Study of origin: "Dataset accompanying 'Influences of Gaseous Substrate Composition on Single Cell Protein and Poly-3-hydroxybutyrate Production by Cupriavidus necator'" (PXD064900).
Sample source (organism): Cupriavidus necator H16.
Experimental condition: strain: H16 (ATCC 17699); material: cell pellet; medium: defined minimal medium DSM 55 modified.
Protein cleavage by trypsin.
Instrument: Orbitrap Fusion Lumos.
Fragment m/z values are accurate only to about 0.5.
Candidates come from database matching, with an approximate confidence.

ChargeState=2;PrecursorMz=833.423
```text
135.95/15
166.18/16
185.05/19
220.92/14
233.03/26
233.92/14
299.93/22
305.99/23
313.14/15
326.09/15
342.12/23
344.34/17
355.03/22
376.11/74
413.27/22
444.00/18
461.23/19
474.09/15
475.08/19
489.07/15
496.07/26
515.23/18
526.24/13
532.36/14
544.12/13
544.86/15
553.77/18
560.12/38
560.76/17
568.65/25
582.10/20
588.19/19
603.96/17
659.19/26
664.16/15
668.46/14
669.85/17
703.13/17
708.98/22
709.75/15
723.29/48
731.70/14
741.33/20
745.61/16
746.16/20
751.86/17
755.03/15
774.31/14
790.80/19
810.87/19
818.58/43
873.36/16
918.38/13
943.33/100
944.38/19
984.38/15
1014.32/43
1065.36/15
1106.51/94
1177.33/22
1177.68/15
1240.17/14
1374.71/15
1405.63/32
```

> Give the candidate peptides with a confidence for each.
#1 M(ox)LDLAYPEEIAKEK | 99%

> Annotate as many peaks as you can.
Y immonium 135.95
a2 233.03
b3 376.11
a4 461.23
y4 475.08
b4 489.07
y9++ 553.77
b5 560.12
y5 588.19
b6 723.29
y8 943.33
y8 13C 944.38
y9 1106.51
y12 1405.63